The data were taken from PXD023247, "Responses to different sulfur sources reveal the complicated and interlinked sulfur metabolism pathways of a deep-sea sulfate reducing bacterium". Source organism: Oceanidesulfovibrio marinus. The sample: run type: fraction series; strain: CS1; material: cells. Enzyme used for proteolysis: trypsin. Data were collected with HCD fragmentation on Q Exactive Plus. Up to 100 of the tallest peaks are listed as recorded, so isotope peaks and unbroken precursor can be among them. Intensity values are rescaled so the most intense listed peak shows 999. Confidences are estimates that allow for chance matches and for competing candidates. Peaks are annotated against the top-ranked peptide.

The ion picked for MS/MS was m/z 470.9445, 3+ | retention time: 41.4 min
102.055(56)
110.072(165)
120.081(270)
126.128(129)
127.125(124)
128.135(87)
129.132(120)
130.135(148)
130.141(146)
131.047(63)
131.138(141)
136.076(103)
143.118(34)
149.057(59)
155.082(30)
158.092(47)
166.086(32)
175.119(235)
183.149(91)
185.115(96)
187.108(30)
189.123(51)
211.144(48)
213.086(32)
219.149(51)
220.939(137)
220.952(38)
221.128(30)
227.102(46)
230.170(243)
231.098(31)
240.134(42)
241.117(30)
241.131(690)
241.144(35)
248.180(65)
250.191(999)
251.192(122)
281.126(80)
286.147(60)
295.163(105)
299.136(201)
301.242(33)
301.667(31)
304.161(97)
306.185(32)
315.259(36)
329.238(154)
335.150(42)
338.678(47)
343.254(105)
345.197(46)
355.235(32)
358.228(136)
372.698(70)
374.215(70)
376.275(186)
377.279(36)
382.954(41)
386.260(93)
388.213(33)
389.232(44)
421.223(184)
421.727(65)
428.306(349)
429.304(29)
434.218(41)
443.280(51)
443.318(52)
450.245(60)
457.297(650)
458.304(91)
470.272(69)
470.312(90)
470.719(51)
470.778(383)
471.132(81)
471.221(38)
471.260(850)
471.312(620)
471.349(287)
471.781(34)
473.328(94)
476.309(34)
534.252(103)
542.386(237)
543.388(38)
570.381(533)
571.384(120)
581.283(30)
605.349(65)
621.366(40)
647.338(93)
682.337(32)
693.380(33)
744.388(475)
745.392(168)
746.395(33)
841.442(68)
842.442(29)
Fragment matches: 175.119 is y1 +R, 304.161 is y2 +E, 534.252 is y4 +TE, 647.338 is y5 +L, 744.388 is y6 +P, 372.698 is y6^2, 841.442 is y7 +P, 421.223 is y7^2, 343.254 is b1 +[TMT6plex]-I, 457.297 is b2 +N, 570.381 is b3 +I, 158.092 is y1-NH3, 286.147 is y2-H2O, 315.259 is a1, 429.304 is a2, 542.386 is a3, 102.055 is Imm-E, 230.170 is whole tag, 126.128 is reporter ion, 127.125 is reporter ion, 128.135 is reporter ion, 129.132 is reporter ion, 130.135 is reporter ion, 130.141 is reporter ion, 131.138 is reporter ion, 421.727 is y7^2 isotope, 458.304 is b2 isotope, 543.388 is a3 isotope, 571.384 is b3 isotope, 745.392 is y6 isotope, 746.395 is y6 2nd isotope, 842.442 is y7 isotope
Suggested sequence: [TMT6plex]-INIPPLTEER (very strong)
Calculated monoisotopic mass: 1409.8081 Da
Mass error: +2.5 ppm
Share of listed intensity explained: 37%
Bonds covered: 8 of 9
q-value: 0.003
Taxon: Oceanidesulfovibrio marinus
Neutral mass: 1409.812 Da
Residues the ladder does not order: T7-E8